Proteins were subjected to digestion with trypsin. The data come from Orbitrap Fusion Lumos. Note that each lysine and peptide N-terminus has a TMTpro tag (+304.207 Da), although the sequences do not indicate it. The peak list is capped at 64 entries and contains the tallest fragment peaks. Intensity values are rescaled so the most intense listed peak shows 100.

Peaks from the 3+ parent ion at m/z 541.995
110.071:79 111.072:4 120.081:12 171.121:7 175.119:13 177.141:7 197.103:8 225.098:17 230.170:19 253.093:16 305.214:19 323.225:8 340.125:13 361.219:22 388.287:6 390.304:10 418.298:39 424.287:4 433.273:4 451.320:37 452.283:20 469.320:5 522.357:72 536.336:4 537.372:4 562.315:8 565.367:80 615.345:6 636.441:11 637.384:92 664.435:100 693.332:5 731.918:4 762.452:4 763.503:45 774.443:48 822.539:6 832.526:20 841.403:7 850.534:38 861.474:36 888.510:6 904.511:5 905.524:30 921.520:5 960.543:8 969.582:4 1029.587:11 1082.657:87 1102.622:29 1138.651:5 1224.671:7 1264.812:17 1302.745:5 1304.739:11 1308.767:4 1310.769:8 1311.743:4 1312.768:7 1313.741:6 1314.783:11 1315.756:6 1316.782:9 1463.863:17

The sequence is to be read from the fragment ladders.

Given a precursor m/z of 541.995 and a charge of 3+, the neutral mass equals 1622.963 Da.

y series, read from the C-terminus, starting from water plus a proton (19.018):
y1 451.320: +432.302 = K(+304.21)
y2 522.357: +71.037 = A
y3 637.384: +115.027 = D
y4 774.443: +137.059 = H
y5 861.474: +87.031 = S
y6 960.543: +99.069 = V
MH+ minus the last y ion: 663.43 = a gap (residues unknown)

b series, read from the N-terminus, beginning at a proton (1.007):
b1 418.298: +417.291 = L/I with the terminal +304.21
b2 565.367: +147.069 = F
b3 664.435: +99.068 = V
b4 763.503: +99.068 = V
b5 850.534: +87.031 = S
b7 1102.622: +252.088 = tentatively D + H, order unknown
The gap from the last b ion to the whole peptide (MH+, less water) is 503.34, which corresponds to tentatively A + K(+304.21), order unknown

With a calculated mass of 1622.964 Da, LFVVSHDAK is the matched peptide. Note that the steps do not separate L from I.

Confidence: 99%
Matched peaks:
* 110.071 = immonium H
* 120.081 = immonium F
* 197.103 = int. SH-CO
* 225.098 = int. SH
* 253.093 = int. HD
* 305.214 = whole tag
* 340.125 = int. SHD
* 390.304 = a1
* 418.298 = b1
* 451.320 = y1
* 522.357 = y2
* 537.372 = a2
* 565.367 = b2
* 636.441 = a3
* 637.384 = y3
* 664.435 = b3
* 763.503 = b4
* 774.443 = y4
* 822.539 = a5
* 832.526 = b5-H2O
* 850.534 = b5
* 861.474 = y5
* 960.543 = y6
* 969.582 = b6-H2O
* 1102.622 = b7